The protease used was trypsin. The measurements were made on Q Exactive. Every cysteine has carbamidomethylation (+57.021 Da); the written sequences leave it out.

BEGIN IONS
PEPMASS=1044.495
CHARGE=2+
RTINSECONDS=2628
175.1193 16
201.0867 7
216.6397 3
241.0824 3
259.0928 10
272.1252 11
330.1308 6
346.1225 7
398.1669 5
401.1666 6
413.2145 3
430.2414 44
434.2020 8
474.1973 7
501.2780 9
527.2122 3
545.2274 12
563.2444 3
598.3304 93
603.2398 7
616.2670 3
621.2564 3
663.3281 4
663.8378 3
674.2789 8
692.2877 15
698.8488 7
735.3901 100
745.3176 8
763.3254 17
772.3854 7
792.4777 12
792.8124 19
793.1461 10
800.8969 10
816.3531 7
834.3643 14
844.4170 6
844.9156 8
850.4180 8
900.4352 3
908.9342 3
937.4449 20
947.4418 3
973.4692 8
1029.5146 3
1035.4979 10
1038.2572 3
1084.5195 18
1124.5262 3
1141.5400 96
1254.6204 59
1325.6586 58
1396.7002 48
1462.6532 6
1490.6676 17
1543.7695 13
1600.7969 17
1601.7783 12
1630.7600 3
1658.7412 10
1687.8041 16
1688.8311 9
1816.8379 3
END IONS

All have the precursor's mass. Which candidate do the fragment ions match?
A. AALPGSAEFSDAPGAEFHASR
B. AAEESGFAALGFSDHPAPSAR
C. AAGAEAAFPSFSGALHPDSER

Candidate B, AAEESGFAALGFSDHPAPSAR.

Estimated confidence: 99%
Interpreted peaks: 175.1193 y1 | 201.0867 int(AE) | 241.0824 int(EE-H2O) | 259.0928 int(EE) | 272.1252 b3 | 330.1308 int(AEE) | 346.1225 int(EES) | 401.1666 b4 | 413.2145 y4-NH3 | 430.2414 y4 | 501.2780 y5 | 527.2122 b6-H2O | 545.2274 b6 | 598.3304 y6 | 663.3281 y13++ | 674.2789 b7-H2O | 692.2877 b7 | 698.8488 y14++ | 735.3901 y7 | 745.3176 b8-H2O | 763.3254 b8 | 772.3854 y15++ | 800.8969 y16++ | 816.3531 b9-H2O | 834.3643 b9 | 844.4170 y17++ | 844.9156 y17++ isotope | 850.4180 y8 | 908.9342 y18++ | 937.4449 y9 | 947.4418 b10 | 1035.4979 parent-H2O++ | 1084.5195 y10 | 1141.5400 y11 | 1254.6204 y12 | 1325.6586 y13 | 1396.7002 y14 | 1462.6532 a15 | 1490.6676 b15 | 1543.7695 y15 | 1600.7969 y16 | 1630.7600 a17 | 1658.7412 b17 | 1687.8041 y17